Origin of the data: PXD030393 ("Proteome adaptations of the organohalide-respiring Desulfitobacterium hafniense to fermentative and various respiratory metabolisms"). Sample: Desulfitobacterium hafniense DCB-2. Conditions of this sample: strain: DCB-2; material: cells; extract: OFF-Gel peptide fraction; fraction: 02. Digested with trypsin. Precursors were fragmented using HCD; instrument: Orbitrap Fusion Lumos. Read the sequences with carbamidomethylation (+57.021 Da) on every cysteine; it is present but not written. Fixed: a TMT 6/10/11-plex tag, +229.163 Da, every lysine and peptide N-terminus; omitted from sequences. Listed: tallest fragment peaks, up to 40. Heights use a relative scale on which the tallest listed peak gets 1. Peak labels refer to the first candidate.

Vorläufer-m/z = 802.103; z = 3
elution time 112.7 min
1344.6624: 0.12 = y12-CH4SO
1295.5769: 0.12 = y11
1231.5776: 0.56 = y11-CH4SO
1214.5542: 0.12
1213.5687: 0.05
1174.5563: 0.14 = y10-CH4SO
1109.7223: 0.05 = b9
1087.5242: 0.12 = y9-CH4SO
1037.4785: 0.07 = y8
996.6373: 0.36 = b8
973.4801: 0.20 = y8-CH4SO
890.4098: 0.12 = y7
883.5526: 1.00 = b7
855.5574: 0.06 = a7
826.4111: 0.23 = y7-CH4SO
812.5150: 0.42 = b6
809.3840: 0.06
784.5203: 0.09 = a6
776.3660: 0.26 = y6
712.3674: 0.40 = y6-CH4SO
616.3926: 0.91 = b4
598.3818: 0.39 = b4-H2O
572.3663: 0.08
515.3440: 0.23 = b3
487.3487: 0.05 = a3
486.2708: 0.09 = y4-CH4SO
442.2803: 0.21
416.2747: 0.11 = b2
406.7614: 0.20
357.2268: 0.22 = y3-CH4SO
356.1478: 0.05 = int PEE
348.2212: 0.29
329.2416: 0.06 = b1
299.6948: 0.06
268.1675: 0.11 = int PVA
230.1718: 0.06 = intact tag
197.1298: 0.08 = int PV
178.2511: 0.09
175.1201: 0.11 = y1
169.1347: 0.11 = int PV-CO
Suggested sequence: VSVTPVALLGSNFNPEEM[Oxidation]VR, probability 99%
Monoisotopic mass: 2403.2671 Da | From protein: UPF0210 protein Dhaf_1127 (Dhaf_1127, B8FZW3) | Protein positions: 79-98 | Taxon: Desulfitobacterium hafniense